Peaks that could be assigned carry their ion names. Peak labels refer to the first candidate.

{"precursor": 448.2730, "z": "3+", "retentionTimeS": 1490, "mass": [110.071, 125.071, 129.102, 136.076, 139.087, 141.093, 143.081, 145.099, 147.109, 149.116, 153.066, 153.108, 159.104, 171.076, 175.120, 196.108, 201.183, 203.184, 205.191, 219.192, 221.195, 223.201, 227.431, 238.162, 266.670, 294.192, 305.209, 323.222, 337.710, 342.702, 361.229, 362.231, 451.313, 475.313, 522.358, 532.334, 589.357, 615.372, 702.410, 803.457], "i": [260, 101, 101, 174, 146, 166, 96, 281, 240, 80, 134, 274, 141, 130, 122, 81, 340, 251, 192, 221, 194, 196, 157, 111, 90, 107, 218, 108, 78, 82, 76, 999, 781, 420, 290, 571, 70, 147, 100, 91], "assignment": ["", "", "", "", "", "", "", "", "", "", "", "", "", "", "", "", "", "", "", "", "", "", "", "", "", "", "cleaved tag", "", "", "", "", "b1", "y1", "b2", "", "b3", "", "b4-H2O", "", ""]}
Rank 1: (+304.21)-GLGTSTAK(+304.21)
Match confidence: 0.98
Elemental formula: C44[13C]14H103N15[15N]2O18
Calculated monoisotopic mass: 1341.8077 Da
Matched intensity: 37%
Backbone bonds with an ion: 4 of 7
Precursor neutral mass: 1341.797 Da

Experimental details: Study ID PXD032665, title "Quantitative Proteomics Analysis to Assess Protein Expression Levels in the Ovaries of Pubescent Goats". The material is from Capra hircus. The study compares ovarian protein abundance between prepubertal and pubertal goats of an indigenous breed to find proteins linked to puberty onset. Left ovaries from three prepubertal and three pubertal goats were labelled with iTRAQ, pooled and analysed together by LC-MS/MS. Sample conditions: strain: Anhui white goat; material: ovary; itraq mix: prepubertal and pubertal ovaries. Peptides were produced with trypsin as the protease. The instrument used was Q Exactive HF.